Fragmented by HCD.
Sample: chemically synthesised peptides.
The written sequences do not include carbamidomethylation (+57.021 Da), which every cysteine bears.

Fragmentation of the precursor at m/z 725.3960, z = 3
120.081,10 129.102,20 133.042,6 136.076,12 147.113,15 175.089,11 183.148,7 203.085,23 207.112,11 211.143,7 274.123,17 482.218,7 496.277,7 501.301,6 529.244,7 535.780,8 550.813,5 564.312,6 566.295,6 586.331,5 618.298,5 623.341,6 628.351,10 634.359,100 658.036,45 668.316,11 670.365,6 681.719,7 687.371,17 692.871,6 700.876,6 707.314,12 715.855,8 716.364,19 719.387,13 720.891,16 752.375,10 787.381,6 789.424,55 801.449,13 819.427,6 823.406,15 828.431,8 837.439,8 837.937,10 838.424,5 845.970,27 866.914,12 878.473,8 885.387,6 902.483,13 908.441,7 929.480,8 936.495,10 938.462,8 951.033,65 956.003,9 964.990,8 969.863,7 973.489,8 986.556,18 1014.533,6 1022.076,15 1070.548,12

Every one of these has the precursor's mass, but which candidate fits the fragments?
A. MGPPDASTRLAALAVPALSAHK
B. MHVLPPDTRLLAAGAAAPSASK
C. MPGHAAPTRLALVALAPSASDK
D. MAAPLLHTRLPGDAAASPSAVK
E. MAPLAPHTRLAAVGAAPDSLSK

D

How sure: almost certain
Annotated peaks: 147.113 y1 +K, 501.301 y5, 801.449 y9, 973.489 y11 +GD, 1070.548 y12 +P, 535.780 y12(2+), 670.365 y14(2+) +RL, 720.891 y15(2+) +T, 789.424 y16(2+) +H, 845.970 y17(2+) +L, 951.033 y19(2+) +PL, 634.359 y19(3+), 986.556 y20(2+) +A, 658.036 y20(3+), 1022.076 y21(2+) +A, 681.719 y21(3+), 203.085 b2 +MA, 274.123 b3 +A, 496.277 b9(2+), 687.371 b13(2+), 837.439 b17(2+), 929.480 b19(2+) +PS, 964.990 b20(2+) +A, 1014.533 b21(2+) +V, 129.102 y1-H2O, 828.431 b17-H2O(2+), 956.003 b20-H2O(2+), 175.089 a2, 719.387 precursor-H2O(3+), 183.148 PL-CO internal, 211.143 PL internal, 837.937 b17(2+) iso1